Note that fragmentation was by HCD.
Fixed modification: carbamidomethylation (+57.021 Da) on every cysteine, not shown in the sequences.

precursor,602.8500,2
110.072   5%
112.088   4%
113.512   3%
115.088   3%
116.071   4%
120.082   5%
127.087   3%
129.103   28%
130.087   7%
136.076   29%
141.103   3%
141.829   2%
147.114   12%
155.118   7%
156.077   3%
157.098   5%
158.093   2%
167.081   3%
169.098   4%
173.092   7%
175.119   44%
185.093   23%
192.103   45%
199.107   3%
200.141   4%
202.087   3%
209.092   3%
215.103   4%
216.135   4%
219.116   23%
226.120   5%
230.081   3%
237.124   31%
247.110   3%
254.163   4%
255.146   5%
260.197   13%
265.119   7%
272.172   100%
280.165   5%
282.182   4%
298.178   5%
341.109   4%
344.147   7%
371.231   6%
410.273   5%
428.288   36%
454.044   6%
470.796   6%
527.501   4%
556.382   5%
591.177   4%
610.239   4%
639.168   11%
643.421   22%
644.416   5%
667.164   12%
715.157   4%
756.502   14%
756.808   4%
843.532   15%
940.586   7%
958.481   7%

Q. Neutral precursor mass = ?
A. Neutral mass = 2 × (m/z − 1.00728) = 1203.685 Da.

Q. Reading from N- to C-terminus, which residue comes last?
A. Lysine, K.

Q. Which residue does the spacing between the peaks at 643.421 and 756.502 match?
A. The step is 113.081; leucine or isoleucine (L/I) has residue mass 113.084 and matches it.

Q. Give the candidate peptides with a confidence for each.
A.
- YTPSISKPLAK	99%

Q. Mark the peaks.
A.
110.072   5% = ?
112.088   4% = ?
113.512   3% = ?
115.088   3% = ?
116.071   4% = ?
120.082   5% = ?
127.087   3% = ?
129.103   28% = y1-H2O
130.087   7% = y1-NH3
136.076   29% = imm(Y)
141.103   3% = ?
141.829   2% = ?
147.114   12% = y1
155.118   7% = ?
156.077   3% = ?
157.098   5% = ?
158.093   2% = ?
167.081   3% = ?
169.098   4% = ?
173.092   7% = ?
175.119   44% = ?
185.093   23% = ?
192.103   45% = ?
199.107   3% = ?
200.141   4% = y2-H2O
202.087   3% = ?
209.092   3% = ?
215.103   4% = ?
216.135   4% = ?
219.116   23% = ?
226.120   5% = ?
230.081   3% = ?
237.124   31% = a2
247.110   3% = b2-H2O
254.163   4% = ?
255.146   5% = ?
260.197   13% = ?
265.119   7% = b2
272.172   100% = ?
280.165   5% = internal-PSI-H2O
282.182   4% = internal-PLA
298.178   5% = internal-PSI
341.109   4% = ?
344.147   7% = ?
371.231   6% = ?
410.273   5% = ?
428.288   36% = y4
454.044   6% = ?
470.796   6% = y9²⁺
527.501   4% = ?
556.382   5% = y5
591.177   4% = ?
610.239   4% = ?
639.168   11% = ?
643.421   22% = y6
644.416   5% = ?
667.164   12% = ?
715.157   4% = ?
756.502   14% = y7
756.808   4% = ?
843.532   15% = y8
940.586   7% = y9
958.481   7% = ?

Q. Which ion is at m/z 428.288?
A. The peak at m/z 428.288 comes from y4, that is, the last 4 residues (PLAK), charge 1+.

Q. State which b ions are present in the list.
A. b2.

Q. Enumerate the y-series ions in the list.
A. y1, y4, y5, y6, y7, y8 and y9.

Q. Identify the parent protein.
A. Threonylcarbamoyladenosine tRNA methylthiotransferase (CDKAL1, Q5VV42), residues 498 to 508.